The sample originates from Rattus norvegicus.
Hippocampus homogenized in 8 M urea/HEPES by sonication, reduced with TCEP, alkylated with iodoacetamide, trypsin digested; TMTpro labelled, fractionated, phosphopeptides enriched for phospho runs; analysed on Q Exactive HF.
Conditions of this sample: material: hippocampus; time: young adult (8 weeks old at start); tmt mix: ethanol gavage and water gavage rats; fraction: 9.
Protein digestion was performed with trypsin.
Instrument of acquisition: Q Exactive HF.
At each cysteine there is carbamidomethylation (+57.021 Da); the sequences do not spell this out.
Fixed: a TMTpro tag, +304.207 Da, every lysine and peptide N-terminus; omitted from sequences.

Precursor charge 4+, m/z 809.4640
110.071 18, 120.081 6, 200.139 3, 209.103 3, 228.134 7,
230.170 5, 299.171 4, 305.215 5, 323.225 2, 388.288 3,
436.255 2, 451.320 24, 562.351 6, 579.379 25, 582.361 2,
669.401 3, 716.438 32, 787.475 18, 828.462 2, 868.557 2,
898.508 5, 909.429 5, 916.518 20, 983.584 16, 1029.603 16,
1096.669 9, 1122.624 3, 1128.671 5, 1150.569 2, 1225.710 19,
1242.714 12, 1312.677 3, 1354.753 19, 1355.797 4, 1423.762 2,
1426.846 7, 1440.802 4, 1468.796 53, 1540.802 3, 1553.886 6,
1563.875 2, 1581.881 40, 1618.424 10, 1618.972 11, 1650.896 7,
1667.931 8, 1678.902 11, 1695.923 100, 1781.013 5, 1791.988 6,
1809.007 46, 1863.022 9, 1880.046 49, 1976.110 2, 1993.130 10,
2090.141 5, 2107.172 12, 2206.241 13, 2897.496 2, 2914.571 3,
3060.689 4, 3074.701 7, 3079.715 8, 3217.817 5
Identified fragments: {"451.32": "y1 +K", "579.38": "y2 +Q", "716.44": "y3 +H", "787.48": "y4 +A", "916.52": "y5 +E", "1029.60": "y6 +I", "1128.67": "y7 +V", "1242.71": "y8 +N", "1355.80": "y9 +I", "1426.85": "y10 +A", "436.26": "b1 +M", "868.56": "b2 +K", "983.58": "b3 +D", "1096.67": "b4 +L", "1225.71": "b5 +E", "1354.75": "b6 +E", "1468.80": "b7 +N", "1581.88": "b8 +L", "1695.92": "b9 +N", "1809.01": "b10 +I", "1880.05": "b11 +A", "1993.13": "b12 +I", "2107.17": "b13 +N", "2206.24": "b14 +V", "562.35": "y2-NH3", "898.51": "y5-H2O", "669.40": "y9-H2O++", "1563.88": "b8-H2O", "1678.90": "b9-NH3", "1791.99": "b10-NH3", "1863.02": "b11-NH3", "1976.11": "b12-NH3", "2090.14": "b13-NH3", "1440.80": "a7", "1553.89": "a8", "1667.93": "a9", "1781.01": "a10", "200.14": "int(NL-CO)", "209.10": "int(AH)", "228.13": "int(NL)", "299.17": "int(NIA)", "110.07": "immonium H", "305.22": "intact tag"}
First choice: MKDLEENLNIAINVIEAHQK (0.99)
Modifications: only the fixed ones
Formula: C124[13C]21H243N31[15N]6O42S
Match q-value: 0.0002
Source protein: Ataxin-10 (Atxn10, Q9ER24)
Protein positions: 190-209
Species: Rattus norvegicus
Order not shown by the fragments: none